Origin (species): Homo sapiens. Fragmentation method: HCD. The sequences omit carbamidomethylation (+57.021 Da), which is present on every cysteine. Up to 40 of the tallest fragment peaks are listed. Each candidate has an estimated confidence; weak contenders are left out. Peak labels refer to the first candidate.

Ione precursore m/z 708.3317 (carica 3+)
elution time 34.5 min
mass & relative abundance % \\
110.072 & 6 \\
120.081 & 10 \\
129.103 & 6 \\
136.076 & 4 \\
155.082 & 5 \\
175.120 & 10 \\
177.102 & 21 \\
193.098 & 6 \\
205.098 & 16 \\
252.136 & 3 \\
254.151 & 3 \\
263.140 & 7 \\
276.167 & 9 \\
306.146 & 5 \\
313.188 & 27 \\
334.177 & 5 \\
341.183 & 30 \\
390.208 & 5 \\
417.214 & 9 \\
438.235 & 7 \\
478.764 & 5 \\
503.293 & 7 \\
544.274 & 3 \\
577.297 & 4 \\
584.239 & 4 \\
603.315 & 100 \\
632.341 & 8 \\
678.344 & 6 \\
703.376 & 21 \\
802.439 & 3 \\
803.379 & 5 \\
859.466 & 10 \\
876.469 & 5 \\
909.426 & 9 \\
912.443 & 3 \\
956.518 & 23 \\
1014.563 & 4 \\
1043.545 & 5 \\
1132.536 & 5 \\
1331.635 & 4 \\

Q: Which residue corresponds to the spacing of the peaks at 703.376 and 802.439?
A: A residue mass of 99.068, that of valine (V), matches the observed gap of 99.063.

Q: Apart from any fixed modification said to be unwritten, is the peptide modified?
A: No, none.

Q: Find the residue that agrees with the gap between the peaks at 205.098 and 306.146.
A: The residue matching the gap of 101.048 is threonine (T), residue mass 101.048.

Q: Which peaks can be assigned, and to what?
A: [(175.120, "y1 +R"), (390.208, "y3 +SQ"), (503.293, "y4 +L"), (632.341, "y5 +E"), (703.376, "y6 +A"), (802.439, "y7 +V"), (859.466, "y8 +G"), (956.518, "y9 +P"), (478.764, "y9²⁺"), (1043.545, "y10 +S"), (1331.635, "y12 +CQ"), (803.379, "y14²⁺ +HH"), (909.426, "y16²⁺ +PD"), (205.098, "b2 +GF"), (306.146, "b3 +T"), (584.239, "b10²⁺"), (577.297, "y11-H2O²⁺"), (177.102, "a2"), (155.082, "int PG"), (254.151, "int PGV"), (341.183, "int SPGV"), (110.072, "imm(H)"), (120.081, "imm(F)")]

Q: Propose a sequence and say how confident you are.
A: GFTPDHHCQSPGVAELSQR
Match confidence: 99%